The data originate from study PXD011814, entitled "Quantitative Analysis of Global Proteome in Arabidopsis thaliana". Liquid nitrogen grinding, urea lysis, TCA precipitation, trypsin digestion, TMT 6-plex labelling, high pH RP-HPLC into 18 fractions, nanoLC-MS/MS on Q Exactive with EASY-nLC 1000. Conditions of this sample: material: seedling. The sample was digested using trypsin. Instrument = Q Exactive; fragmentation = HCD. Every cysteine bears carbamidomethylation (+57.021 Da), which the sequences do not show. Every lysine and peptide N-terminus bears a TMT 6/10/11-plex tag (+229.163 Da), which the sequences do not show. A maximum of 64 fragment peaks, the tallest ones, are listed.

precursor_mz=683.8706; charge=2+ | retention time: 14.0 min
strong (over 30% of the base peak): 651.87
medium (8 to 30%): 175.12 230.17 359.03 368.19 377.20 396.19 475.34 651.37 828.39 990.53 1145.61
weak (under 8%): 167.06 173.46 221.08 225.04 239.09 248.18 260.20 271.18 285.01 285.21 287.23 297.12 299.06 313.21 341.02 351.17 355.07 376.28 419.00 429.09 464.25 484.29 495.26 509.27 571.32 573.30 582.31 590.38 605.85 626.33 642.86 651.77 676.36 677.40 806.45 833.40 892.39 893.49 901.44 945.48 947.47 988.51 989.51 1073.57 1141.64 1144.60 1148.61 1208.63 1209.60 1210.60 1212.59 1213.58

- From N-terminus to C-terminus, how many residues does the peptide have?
  8 residues in total.

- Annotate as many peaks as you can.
  376.28: y1 +K; 475.34: y2 +V; 590.38: y3 +D; 677.40: y4 +S; 806.45: y5 +E; 893.49: y6 +S; 990.53: y7 +P; 377.20: b1 +M[+15.9949]; 892.39: b6; 626.33: b4-CH4SO; 828.39: b6-CH4SO; 651.87: p-CH4SO^2; 230.17: intact tag

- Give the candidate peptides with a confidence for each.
  M[+15.9949]PSESDVK 99%

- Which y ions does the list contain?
  y1, y2, y3, y4, y5, y6 and y7.

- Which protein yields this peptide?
  4-alpha-glucanotransferase DPE2 (DPE2, Q8RXD9), residues 784 to 791; the same sequence is also encoded elsewhere (other genes: 4).

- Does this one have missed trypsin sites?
  Zero missed sites.

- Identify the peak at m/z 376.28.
  Peak m/z 376.28 -> y1: the last residue (K), charge 1+.